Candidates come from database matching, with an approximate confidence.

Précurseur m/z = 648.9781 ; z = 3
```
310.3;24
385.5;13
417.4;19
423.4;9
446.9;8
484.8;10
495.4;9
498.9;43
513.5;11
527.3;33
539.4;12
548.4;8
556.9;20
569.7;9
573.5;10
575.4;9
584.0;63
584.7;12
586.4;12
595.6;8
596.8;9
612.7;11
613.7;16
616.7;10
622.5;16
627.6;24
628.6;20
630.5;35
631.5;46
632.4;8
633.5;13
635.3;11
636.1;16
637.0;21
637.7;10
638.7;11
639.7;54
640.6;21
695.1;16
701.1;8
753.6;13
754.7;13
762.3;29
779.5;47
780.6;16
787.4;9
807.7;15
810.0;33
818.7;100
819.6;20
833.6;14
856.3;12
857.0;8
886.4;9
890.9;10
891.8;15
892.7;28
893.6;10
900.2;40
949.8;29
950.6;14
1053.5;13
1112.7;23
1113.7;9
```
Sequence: GAHSGEFM(+15.99)YGLENLLYK - confident
Modifications: oxidation on M8
Molecular formula: C88H129N21O27S
Calculated mass: 1943.9087 Da
Matched intensity: 51%
Backbone bonds with an ion: 9 of 16
Protein: Intermembrane lipid transfer protein VPS13C (Vps13c, Q8BX70)
Species: Mus musculus
Observed mass: 1943.912 Da
Assigned peaks:
818.7,b15++
584.0,b11++
779.5,y6
498.9,b9++
900.2,b16++
630.5,y10++
527.3,b10++
949.8,y8
762.3,b14++
892.7,y7
310.3,y2
1112.7,y9
556.9,y9++
417.4,b8++
780.6,y6 M+1
950.6,y8 M+1
833.6,b8
1053.5,b10
539.4,b6
893.6,y7 M+1
423.4,y3
1113.7,y9 M+1
446.9,y7++

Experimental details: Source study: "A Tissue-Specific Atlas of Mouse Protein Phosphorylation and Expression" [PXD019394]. Species of origin: Mus musculus. Recorded for this sample: run type: fraction series; material: brain; extract: whole proteome, in-gel tryptic digest; fraction: 1. Enzyme: trypsin. Setup: LTQ Orbitrap, CID. Low-resolution MS/MS; allow 0.5 m/z on fragment masses.